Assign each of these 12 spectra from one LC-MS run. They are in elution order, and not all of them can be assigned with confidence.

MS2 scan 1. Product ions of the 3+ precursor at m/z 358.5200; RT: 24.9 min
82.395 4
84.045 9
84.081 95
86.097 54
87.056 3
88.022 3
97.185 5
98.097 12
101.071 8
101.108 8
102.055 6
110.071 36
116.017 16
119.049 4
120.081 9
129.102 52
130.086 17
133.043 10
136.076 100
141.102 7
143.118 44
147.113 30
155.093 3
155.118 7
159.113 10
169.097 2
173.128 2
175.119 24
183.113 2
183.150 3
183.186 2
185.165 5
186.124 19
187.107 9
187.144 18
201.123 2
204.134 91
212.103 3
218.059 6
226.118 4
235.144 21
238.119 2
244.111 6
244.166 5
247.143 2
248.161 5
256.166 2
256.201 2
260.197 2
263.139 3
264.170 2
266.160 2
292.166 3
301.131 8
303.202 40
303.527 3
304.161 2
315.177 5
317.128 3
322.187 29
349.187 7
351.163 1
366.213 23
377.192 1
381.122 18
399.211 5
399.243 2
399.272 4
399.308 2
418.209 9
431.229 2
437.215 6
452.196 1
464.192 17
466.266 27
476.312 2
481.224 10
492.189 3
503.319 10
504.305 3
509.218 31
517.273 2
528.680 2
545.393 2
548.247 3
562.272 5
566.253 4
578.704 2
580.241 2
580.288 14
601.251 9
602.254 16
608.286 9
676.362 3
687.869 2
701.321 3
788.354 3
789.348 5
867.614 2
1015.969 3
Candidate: KYGC[Carbamidomethyl]VYVGK
Posterior probability: 99%
Fragment matches:
y1: 147.11
y2: 204.13
y3: 303.20
y4: 466.27
b2: 292.17
b3: 349.19
b4: 509.22
b5: 608.29
y1-H2O: 129.10
y1-NH3: 130.09
y2-H2O: 186.12
y2-NH3: 187.11
b4-NH3: 492.19
a1: 101.11
a2: 264.17
a4: 481.22
a5: 580.29
internal GC[Carbamidomethyl]V: 317.13
internal YGC[Carbamidomethyl]: 381.12
K-NH3 immonium: 84.08
C(cam) immonium: 133.04
Y immonium: 136.08

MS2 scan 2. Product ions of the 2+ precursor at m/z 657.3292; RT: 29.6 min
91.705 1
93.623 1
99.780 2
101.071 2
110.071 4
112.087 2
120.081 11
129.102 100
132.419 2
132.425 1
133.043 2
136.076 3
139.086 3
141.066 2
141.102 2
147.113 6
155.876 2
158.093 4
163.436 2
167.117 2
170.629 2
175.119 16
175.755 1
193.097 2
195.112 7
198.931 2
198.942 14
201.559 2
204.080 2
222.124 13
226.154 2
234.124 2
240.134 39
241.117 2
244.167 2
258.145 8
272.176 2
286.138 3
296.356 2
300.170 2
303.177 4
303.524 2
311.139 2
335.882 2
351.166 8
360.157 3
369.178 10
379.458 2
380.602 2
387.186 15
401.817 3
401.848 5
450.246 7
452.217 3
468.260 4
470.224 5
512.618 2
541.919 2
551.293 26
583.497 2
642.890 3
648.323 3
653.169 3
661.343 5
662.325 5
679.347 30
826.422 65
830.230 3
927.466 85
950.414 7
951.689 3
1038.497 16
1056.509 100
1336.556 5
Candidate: EKETFQTFQR
Posterior probability: 99%
Fragment matches:
y1: 175.12
y2: 303.18
y3: 450.25
y4: 551.29
y5: 679.35
y6: 826.42
y7: 927.47
y8: 1056.51
b2: 258.15
b3: 387.19
y1-NH3: 158.09
y5-H2O: 661.34
y5-NH3: 662.33
y8-H2O: 1038.50
b2-H2O: 240.13
b2-NH3: 241.12
b3-H2O: 369.18
b4-H2O: 470.22
precursor-H2O²⁺: 648.32
Q immonium: 101.07
R-NH3 immonium: 112.09
F immonium: 120.08

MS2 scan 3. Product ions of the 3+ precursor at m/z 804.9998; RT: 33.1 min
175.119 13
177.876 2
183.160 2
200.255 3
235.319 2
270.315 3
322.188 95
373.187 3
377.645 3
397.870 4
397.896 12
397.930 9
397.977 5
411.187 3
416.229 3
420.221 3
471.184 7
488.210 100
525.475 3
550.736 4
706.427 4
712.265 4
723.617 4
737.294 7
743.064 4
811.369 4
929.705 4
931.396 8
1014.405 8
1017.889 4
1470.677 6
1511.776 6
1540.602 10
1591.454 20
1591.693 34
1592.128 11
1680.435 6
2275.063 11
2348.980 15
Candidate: RSEDPERDDEEDENM[Oxidation]IDFR
Posterior probability: 90%
Fragment matches:
y1: 175.12
y2: 322.19
y6: 811.37
b3: 373.19
b4: 488.21
b9²⁺: 550.74
b12²⁺: 737.29
b4-NH3: 471.18

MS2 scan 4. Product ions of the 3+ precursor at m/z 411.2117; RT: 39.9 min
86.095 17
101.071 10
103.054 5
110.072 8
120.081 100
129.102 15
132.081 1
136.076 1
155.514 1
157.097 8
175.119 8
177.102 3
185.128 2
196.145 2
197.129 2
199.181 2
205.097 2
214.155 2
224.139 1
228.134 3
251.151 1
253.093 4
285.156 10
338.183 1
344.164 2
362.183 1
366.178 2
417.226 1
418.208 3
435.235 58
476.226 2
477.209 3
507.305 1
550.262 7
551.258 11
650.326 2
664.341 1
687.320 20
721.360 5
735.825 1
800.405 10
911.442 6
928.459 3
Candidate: FGVQIHDPYR
Posterior probability: 99%
Fragment matches:
y1: 175.12
y2: 338.18
y3: 435.24
y4: 550.26
y5: 687.32
y5²⁺: 344.16
y6: 800.41
y7: 928.46
b2: 205.10
y3-H2O: 417.23
y3-NH3: 418.21
y7-NH3: 911.44
a2: 177.10
internal GV-CO: 129.10
internal GV: 157.10
internal VQ: 228.13
internal IH: 251.15
internal HD: 253.09
internal GVQ: 285.16
internal IHD: 366.18
L/I immonium: 86.10
Q immonium: 101.07
H immonium: 110.07
F immonium: 120.08
Y immonium: 136.08

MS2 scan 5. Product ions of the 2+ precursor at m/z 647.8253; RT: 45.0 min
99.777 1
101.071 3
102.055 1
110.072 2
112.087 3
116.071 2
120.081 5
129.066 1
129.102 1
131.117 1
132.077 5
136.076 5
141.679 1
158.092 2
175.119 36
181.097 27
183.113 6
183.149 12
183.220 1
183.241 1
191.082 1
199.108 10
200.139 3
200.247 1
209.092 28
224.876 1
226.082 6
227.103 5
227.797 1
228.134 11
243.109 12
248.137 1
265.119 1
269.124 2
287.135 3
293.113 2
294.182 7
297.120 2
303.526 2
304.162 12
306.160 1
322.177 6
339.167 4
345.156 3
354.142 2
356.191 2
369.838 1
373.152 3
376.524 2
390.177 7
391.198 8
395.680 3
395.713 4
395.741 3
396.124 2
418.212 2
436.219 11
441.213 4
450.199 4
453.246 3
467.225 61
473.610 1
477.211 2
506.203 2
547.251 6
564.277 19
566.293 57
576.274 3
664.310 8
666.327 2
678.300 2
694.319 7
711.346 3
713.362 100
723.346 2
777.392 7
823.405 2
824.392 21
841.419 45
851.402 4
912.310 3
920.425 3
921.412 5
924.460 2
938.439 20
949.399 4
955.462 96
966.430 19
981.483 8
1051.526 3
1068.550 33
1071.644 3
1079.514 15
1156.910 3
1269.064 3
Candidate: EPINQFVYER
Posterior probability: 99%
Fragment matches:
y1: 175.12
y2: 304.16
y3: 467.23
y4: 566.29
y5: 713.36
y6: 841.42
y7: 955.46
y8: 1068.55
b2: 227.10
y1-NH3: 158.09
y2-NH3: 287.14
y3-NH3: 450.20
y6-H2O: 823.41
y6-NH3: 824.39
y7-NH3: 938.44
y8-NH3: 1051.53
b2-H2O: 209.09
b3-H2O: 322.18
b4-H2O: 436.22
b5-H2O: 564.28
b6-H2O: 711.35
a1: 102.06
a2: 199.11
internal IN-CO: 200.14
internal IN: 228.13
internal NQ: 243.11
internal YE-CO: 265.12
internal YE: 293.11
internal INQ: 356.19
internal NQF: 390.18
internal PINQ: 453.25
Q immonium: 101.07
R-NH3 immonium: 112.09
F immonium: 120.08
Y immonium: 136.08
Another precursor seems to contribute: EGQGFISAAEMR (2+), giving y2 306.16, y6 664.31, y7 777.39, y8 924.46, y9 981.48

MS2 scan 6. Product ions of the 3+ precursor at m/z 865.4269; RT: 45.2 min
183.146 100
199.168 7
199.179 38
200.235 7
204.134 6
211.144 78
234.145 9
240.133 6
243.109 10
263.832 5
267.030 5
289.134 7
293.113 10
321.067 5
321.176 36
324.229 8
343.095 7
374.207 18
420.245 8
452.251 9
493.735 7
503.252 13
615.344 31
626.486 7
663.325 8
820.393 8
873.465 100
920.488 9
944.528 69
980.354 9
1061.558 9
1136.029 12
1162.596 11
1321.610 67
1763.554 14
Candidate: IPIYEASSQNGIC[Carbamidomethyl]C[Carbamidomethyl]KPLNEVSSK
Posterior probability: 90%
Fragment matches:
y2: 234.15
y3: 321.18
y4: 420.25
y6: 663.33
y8: 873.47
y11: 1321.61
y20²⁺: 1136.03
b2: 211.14
b3: 324.23
a2: 183.15
internal QN: 243.11
internal C[Carbamidomethyl]K: 289.13
internal YE: 293.11
internal C[Carbamidomethyl]C[Carbamidomethyl]: 321.07
internal PIY: 374.21
internal PIYE: 503.25

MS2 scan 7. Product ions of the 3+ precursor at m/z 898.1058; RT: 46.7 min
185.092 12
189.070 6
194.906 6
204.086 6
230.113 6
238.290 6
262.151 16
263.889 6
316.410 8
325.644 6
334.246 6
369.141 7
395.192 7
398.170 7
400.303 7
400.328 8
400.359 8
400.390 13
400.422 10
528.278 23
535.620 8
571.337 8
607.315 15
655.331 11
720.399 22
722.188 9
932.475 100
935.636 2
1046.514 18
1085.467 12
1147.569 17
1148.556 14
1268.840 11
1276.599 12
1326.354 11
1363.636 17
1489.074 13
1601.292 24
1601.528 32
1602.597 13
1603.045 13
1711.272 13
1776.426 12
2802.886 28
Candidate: SPSKQPTSLSSTQSETNPDLSELMK
Posterior probability: 90%
Fragment matches:
y5: 607.32
y6: 720.40
y8: 932.48
y9: 1046.51
y10: 1147.57
y11: 1276.60
y12: 1363.64
b2: 185.09
b5: 528.28
internal PDLSEL: 655.33

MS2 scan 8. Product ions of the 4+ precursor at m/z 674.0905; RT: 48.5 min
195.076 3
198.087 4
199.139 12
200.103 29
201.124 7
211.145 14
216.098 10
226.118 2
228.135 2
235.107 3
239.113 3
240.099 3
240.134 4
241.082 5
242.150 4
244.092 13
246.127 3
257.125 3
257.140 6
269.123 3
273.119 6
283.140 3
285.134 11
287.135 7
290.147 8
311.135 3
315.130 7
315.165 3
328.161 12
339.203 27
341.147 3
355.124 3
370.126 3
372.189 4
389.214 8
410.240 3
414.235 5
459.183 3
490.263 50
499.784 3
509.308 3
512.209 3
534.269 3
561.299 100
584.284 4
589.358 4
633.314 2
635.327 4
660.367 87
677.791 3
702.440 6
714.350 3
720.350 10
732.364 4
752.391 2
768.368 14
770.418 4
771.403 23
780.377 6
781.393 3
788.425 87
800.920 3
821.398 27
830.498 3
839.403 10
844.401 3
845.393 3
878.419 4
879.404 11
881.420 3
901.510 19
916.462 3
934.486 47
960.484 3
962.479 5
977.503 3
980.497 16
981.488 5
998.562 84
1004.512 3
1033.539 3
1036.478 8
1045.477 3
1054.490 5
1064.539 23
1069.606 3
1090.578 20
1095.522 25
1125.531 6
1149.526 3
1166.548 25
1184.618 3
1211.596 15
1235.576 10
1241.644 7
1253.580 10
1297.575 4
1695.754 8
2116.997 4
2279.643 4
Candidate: AQQPAHFTVDASQAGDAPIQVATVDR
Posterior probability: 99%
Fragment matches:
y2: 290.15
y3: 389.21
y4: 490.26
y5: 561.30
y6: 660.37
y7: 788.43
y8: 901.51
y9: 998.56
y9²⁺: 499.78
y10: 1069.61
y11: 1184.62
y12: 1241.64
b2: 200.10
b3: 328.16
b6: 633.31
b7: 780.38
b8: 881.42
b9: 980.50
b10: 1095.52
b11: 1166.55
b12: 1253.58
b17: 1695.75
y2-NH3: 273.12
y3-NH3: 372.19
y7-H2O: 770.42
y7-NH3: 771.40
b3-NH3: 311.14
b9-H2O: 962.48
b11-NH3: 1149.53
b12-H2O: 1235.58
internal SQ-H2O: 198.09
internal TV: 201.12
internal PI: 211.15
internal SQ: 216.10
internal QP: 226.12
internal QV: 228.14
internal IQ: 242.15
internal AGD: 244.09
internal QQ: 257.13
internal HF-CO: 257.14
internal ASQ-H2O: 269.12
internal HF: 285.13
internal ASQ: 287.14
internal AGDA: 315.13
internal PIQ: 339.20
internal GDAP: 341.15
internal APIQ: 410.24
internal PIQVA: 509.31

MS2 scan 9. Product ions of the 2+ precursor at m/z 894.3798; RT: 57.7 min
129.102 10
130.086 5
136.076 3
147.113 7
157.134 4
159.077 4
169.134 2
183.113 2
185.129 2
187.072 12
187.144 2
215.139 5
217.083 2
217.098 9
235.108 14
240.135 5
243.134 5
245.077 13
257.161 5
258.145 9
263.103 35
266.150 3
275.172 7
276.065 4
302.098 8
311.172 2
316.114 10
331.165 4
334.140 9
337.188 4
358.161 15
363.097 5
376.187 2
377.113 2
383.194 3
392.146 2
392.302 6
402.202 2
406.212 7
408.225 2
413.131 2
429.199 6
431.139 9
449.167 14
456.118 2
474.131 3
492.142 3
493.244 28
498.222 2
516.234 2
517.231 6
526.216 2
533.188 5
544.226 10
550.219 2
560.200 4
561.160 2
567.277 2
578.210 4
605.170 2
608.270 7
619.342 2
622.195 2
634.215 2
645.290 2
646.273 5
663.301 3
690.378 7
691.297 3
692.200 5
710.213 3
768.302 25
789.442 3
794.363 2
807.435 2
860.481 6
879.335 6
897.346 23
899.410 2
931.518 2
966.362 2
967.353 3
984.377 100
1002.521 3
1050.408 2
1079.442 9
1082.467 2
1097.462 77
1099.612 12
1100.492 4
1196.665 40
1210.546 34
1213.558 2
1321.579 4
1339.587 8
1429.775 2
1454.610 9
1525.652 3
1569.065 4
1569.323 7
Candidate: FDADELLSEC[Carbamidomethyl]DSMQK
Posterior probability: 99%
Fragment matches:
y1: 147.11
y2: 275.17
y3: 406.21
y4: 493.24
y5: 608.27
y6: 768.30
y7: 897.35
y8: 984.38
y9: 1097.46
y10: 1210.55
y11: 1339.59
y12: 1454.61
y13: 1525.65
b2: 263.10
b3: 334.14
b4: 449.17
b5: 578.21
b6: 691.30
y1-H2O: 129.10
y1-NH3: 130.09
y2-H2O: 257.16
y2-NH3: 258.15
y7-H2O: 879.34
y8-H2O: 966.36
y8-NH3: 967.35
y9-H2O: 1079.44
y11-H2O: 1321.58
b5-H2O: 560.20
a2: 235.11
a5: 550.22
a6: 663.30
internal DA-CO: 159.08
internal DA: 187.07
internal EL-CO: 215.14
internal SE: 217.08
internal EL: 243.13
internal DE: 245.08
internal C[Carbamidomethyl]D: 276.07
internal DAD: 302.10
internal ADE: 316.11
internal DEL: 358.16
internal C[Carbamidomethyl]DS: 363.10
internal SEC[Carbamidomethyl]: 377.11
internal ADEL: 429.20
internal DADE: 431.14
internal SEC[Carbamidomethyl]D: 492.14

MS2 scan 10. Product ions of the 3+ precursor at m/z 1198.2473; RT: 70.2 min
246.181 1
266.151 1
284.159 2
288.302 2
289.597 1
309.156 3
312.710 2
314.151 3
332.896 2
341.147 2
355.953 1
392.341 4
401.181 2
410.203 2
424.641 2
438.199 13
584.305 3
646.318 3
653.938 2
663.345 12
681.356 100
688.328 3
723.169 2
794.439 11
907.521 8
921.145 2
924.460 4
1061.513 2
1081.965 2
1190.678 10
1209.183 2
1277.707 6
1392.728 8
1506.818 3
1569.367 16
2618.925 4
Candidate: STPSFSVQPTANPSDSSPNWLDSPSVILPPNEPK
Posterior probability: 60%
Fragment matches:
y5: 584.31
y6: 681.36
y7: 794.44
y8: 907.52
y11: 1190.68
y12: 1277.71
y13: 1392.73
y6-H2O: 663.35
b7-H2O: 688.33
internal PSV-H2O: 266.15
internal PSV: 284.16
internal PPN: 309.16
internal PNE: 341.15
internal PPNE: 438.20
internal PSFSVQ: 646.32

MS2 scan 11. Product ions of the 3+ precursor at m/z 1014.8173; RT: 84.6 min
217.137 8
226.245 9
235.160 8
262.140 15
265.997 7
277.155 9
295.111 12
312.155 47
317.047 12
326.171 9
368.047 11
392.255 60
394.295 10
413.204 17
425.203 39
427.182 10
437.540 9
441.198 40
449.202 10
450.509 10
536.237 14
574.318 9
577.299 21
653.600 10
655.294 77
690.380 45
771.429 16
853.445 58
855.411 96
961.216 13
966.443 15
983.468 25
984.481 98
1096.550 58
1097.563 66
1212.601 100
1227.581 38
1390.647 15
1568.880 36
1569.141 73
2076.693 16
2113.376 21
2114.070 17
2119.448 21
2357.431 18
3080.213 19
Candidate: KGYEVIYMIDPVDEYMLQSLTEYDK
Posterior probability: 99%
Fragment matches:
y2: 262.14
y3: 425.20
y5: 655.29
y7: 855.41
y8: 983.47
y9: 1096.55
y10: 1227.58
y11: 1390.65
b5: 577.30
b6: 690.38
b7: 853.45
b8: 984.48
b9: 1097.56
b10: 1212.60
y4-H2O: 536.24
y8-NH3: 966.44
internal IY: 277.16
internal YM: 295.11
internal DPV: 312.16
internal IDP: 326.17
internal DPVD: 427.18
internal PVDE: 441.20
internal GYEV: 449.20

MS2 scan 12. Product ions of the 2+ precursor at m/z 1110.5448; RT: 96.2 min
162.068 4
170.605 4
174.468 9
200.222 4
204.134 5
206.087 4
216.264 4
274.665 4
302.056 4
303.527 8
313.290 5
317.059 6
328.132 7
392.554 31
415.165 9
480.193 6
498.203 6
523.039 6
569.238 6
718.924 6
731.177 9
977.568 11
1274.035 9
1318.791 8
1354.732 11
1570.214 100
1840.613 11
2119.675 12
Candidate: C[Carbamidomethyl]ALSTADFFETPLYSLSIGK
Posterior probability: 60%
Fragment matches:
y2: 204.13
y9: 977.57
y12: 1354.73

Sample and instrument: The biological source of the sample is Schistosoma mansoni. Sample conditions: material: esophageal fragment; time: adult, 45 days after mouse infection. Cleaved with trypsin.